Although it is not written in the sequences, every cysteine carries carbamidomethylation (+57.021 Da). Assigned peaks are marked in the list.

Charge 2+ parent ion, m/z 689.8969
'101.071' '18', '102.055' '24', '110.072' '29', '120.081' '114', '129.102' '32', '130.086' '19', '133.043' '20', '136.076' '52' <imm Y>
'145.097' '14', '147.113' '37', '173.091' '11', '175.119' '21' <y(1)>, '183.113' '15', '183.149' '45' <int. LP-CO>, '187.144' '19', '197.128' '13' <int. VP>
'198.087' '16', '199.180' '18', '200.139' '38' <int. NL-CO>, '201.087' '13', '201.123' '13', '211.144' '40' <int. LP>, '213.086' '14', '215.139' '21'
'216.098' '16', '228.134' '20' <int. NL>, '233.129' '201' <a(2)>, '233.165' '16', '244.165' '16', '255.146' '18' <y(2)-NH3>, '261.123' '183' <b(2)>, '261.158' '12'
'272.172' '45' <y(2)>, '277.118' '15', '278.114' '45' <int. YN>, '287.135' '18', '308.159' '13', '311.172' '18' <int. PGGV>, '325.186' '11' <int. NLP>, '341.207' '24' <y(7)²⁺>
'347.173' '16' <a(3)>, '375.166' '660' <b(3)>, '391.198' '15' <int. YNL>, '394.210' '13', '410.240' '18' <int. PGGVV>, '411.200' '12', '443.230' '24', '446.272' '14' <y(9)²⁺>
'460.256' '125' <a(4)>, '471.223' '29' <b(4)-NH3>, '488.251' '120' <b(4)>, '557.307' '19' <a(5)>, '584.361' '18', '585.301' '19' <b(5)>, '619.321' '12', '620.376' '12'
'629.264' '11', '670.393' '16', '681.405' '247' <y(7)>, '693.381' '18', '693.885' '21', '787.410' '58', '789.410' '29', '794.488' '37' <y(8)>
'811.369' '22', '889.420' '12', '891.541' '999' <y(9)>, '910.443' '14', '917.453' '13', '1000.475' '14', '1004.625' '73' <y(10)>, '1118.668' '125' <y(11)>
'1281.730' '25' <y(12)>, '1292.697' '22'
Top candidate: PYNLPLPGGVVPR
Posterior probability: 0.99
Also possible: -
Mods: none
Intensity explained: 79%
Source protein: Galectin-3 (LGALS3, P17931)
Position in protein: 117-129
Taxon: Homo sapiens
Measured neutral mass: 1377.779 Da
Order taken from the database: P7-V11

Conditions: Taxonomy: Homo sapiens. The sample: material: cell line; strain: OVISE. Fragmentation used: HCD.